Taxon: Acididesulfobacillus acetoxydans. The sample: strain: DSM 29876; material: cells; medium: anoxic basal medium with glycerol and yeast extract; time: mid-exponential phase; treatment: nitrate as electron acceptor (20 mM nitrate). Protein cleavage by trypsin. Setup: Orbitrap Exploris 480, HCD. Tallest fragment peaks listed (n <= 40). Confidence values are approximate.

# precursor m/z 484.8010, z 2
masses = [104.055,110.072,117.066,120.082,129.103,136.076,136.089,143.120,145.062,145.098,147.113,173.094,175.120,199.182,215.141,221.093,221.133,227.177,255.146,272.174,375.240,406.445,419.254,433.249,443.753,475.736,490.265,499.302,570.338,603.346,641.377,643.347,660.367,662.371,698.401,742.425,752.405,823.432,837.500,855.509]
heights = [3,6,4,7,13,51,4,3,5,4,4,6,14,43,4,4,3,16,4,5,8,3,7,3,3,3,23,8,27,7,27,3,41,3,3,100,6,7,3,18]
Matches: {"ILTAANLPR": "almost certain"}
Molecular formula: C43H77N13O12
Precursor error: +6.2 ppm
Share of listed intensity explained: 57%
Cleavages seen: 7 of 8
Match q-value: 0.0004
Residues whose order the peaks leave open: N6-L7
Assignments:
145.098,TA-CO internal
173.094,TA internal
175.120,y1
199.182,a2
215.141,LT internal
227.177,b2
255.146,y2-NH3
272.174,y2
419.254,y8-H2O²⁺
499.302,y4
570.338,y5
641.377,y6
742.425,y7
837.500,y8-H2O
855.509,y8
Looks chimeric with: GSYGIDISR, charge 2, m/z 484.25; its peaks: b2 145.062, y3 375.240, y4 490.265, y5 603.346, y6 660.367, y7 823.432